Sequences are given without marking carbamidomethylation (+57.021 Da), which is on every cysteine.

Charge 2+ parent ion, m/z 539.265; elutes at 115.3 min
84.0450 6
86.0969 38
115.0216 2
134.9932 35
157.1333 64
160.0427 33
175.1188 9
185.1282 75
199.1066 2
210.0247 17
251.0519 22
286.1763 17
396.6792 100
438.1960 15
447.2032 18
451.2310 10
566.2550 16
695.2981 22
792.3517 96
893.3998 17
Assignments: y1 +R = 175.1188 | y3 +FE = 451.2310 | y4 +D = 566.2550 | y5 +E = 695.2981 | y6 +P = 792.3517 | y6++ = 396.6792 | y7 +T = 893.3998 | y7++ = 447.2032 | b2 +AL = 185.1282 | b3 +T = 286.1763 | y7-H2O++ = 438.1960 | a2 = 157.1333 | int TP = 199.1066 | immonium E-H2O = 84.0450 | immonium L/I = 86.0969
ID: ALTPEDFER
Estimated confidence: 99%
Modifications: none
Matched intensity: 82%
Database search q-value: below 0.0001
Precursor neutral mass: 1076.515 Da

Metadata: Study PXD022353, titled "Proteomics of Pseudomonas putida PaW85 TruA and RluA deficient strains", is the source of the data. The analysed material came from Pseudomonas putida KT2440. Sample conditions: strain: PaW85 (KT2440 isogenic); material: whole cells; genotype: truA deletion; medium: M9 glucose + casamino acids; time: mid-log phase. Peptides were produced with trypsin as the protease. The instrument in this experiment was LTQ Orbitrap XL.